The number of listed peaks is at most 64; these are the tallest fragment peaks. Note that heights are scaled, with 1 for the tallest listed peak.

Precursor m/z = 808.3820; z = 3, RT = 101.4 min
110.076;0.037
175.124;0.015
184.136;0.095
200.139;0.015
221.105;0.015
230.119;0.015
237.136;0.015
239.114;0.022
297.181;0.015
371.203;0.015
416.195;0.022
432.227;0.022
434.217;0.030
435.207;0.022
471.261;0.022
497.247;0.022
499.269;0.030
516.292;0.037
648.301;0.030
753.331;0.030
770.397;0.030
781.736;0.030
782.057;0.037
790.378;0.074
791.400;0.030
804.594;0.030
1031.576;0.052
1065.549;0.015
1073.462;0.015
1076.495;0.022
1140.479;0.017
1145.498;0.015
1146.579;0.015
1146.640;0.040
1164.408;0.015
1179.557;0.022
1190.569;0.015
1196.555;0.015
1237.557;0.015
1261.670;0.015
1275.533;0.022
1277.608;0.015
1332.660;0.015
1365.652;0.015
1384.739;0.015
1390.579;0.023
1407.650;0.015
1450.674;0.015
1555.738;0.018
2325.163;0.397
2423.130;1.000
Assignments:
  1031.576 y10+
  516.292 y10++
  1332.660 y13+
  499.269 b5+
  770.397 b7+
  434.217 b8++
  753.331 b14++
  1555.738 y16-H3PO4+
  1073.462 b10-H2O+
  497.247 b10-H3PO4++
  1179.557 b12-H3PO4+
  1407.650 b14-H3PO4+
  200.139 a3+
  471.261 a5+
Proposed peptides:
1) LGGRDDRPGS[+79.9663]ADDLKGETAGSLR, 0.90
Formula: C94H160N33O40P; Calculated mass: 2422.1238 Da; Intensity explained: 14%; Residues the ladder does not order: L1-D5, D6-R7, G9-S10, A11-D13, K15-R23

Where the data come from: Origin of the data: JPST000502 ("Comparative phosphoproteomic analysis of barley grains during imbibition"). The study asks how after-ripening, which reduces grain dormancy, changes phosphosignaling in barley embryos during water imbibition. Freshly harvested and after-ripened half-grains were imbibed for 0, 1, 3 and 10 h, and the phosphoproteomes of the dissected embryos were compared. Conditions of this sample: organism: Hordeum vulgare; strain: Golden Promise; material: embryo; extract: phosphopeptide enrichment (HAMMOC, titania). The protease used was trypsin. The data come from TripleTOF 5600.